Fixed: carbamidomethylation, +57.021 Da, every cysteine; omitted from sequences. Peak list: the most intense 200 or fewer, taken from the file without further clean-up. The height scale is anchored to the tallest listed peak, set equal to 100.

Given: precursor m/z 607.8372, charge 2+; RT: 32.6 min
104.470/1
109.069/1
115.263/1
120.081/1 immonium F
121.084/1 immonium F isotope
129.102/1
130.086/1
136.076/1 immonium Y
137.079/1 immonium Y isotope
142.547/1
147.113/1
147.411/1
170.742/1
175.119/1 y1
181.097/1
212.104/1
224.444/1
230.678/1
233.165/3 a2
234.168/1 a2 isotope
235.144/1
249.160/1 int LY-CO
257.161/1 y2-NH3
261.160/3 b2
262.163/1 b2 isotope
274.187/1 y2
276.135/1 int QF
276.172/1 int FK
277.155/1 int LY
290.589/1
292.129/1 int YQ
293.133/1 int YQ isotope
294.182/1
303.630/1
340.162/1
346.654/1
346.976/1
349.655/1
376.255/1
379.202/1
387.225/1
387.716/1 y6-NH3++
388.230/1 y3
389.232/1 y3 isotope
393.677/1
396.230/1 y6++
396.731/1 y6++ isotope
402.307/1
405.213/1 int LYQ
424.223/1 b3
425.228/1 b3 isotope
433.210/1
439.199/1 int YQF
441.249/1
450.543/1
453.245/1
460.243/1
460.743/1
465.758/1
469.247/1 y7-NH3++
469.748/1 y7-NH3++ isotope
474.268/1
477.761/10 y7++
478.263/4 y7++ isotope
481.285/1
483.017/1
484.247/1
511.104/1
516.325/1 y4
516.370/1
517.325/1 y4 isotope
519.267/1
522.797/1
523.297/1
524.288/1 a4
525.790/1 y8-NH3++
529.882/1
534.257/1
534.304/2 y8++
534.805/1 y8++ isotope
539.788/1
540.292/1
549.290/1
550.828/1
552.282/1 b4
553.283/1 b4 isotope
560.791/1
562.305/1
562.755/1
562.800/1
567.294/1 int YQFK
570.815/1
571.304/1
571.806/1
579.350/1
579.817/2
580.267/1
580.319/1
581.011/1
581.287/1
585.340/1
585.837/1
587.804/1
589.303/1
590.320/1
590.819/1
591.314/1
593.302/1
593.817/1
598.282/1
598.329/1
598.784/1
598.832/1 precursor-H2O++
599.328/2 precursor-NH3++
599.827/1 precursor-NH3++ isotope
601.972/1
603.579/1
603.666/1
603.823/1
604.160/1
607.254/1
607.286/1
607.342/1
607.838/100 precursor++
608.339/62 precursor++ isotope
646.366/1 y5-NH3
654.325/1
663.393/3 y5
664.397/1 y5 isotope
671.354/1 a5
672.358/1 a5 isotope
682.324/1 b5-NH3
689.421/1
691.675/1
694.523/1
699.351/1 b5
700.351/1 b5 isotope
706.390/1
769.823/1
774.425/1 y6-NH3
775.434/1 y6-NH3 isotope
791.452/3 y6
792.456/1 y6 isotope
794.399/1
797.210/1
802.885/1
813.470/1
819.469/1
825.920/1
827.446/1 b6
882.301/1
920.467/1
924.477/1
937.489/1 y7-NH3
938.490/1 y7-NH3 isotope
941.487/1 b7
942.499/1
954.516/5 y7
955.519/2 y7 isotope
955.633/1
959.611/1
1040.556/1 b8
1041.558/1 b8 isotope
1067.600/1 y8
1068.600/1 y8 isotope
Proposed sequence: FLYQFKNVR
Probability correct: 0.99
Modified residues: none | Molecular formula: C59H87N15O13 | Precursor error: -0.8 ppm | Explained intensity: 95% | Measured neutral mass: 1213.660 Da

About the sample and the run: Recorded for this sample: run type: standard. The method of fragmentation was HCD. These are synthetic peptides, not a digest.